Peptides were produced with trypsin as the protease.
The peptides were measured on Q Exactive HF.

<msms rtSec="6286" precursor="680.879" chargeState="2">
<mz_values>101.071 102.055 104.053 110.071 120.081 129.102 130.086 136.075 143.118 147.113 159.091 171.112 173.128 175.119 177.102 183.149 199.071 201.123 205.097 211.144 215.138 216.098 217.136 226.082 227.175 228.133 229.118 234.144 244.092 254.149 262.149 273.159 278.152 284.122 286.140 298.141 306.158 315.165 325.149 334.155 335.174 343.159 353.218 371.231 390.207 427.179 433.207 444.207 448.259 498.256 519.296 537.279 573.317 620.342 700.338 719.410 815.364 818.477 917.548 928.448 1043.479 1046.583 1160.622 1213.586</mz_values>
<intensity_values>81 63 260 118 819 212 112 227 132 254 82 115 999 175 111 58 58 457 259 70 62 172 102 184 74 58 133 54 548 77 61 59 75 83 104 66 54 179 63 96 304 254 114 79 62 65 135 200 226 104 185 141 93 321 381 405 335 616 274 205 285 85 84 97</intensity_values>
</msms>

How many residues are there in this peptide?
The peptide is 13 residues long.

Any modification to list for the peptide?
No modification to report.

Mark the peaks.
E immonium = 102.055, M immonium = 104.053, y1-H2O = 129.102, y1-NH3 = 130.086, LG-CO internal = 143.118, y1 = 147.113, LG internal = 171.112, a2 = 173.128, b2 = 201.123, NE-CO internal = 216.098, NE-H2O internal = 226.082, LN internal = 228.133, EV internal = 229.118, NE internal = 244.092, y2 = 278.152, b3-NH3 = 298.141, b3 = 315.165, NEV-H2O internal = 325.149, y3 = 335.174, NEV internal = 343.159, b4-NH3 = 427.179, b4 = 444.207, y4 = 448.259, y5 = 519.296, y6 = 620.342, y7 = 719.410, y8 = 818.477, y9 = 917.548, y10 = 1046.583, y11 = 1160.622

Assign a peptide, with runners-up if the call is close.
SLNEVVVTALGMK [99%]

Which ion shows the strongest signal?
You are looking at a2 at m/z 173.128, which corresponds to the first 2 residues (SL), charge 1+, minus CO.